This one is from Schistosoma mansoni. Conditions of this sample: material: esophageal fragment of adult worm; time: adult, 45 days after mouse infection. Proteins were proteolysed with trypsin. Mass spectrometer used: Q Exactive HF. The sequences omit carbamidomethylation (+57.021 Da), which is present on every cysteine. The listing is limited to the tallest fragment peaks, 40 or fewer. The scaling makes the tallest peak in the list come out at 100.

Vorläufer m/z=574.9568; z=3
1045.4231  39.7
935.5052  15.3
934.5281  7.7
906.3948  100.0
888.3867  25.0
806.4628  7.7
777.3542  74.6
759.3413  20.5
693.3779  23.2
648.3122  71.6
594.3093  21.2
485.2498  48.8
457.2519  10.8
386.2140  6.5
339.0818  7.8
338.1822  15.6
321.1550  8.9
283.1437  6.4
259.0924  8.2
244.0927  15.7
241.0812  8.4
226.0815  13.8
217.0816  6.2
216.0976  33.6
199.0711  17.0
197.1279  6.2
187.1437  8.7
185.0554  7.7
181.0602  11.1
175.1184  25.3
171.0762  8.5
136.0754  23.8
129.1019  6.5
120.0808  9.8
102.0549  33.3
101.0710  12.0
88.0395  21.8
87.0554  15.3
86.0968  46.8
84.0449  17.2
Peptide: VSQLCAEEIVHANPR (0.99)
Molecular formula: C72H119N23O24S; Calculated mass: 1721.8519 Da; Precursor mass error: -1.9 ppm; Species: Schistosoma mansoni; Measured neutral mass: 1721.849 Da; Residues the ladder does not order: V1-L4, C5-E7, N13-P14
What each peak is: 648.3122 = y11^2, 86.0968 = imm. L/I, 102.0549 = imm. E, 175.1184 = y1, 693.3779 = y6, 594.3093 = y5, 84.0449 = imm. E-H2O, 935.5052 = y8, 87.0554 = imm. N, 101.0710 = imm. Q, 457.2519 = y4, 806.4628 = y7, 386.2140 = y3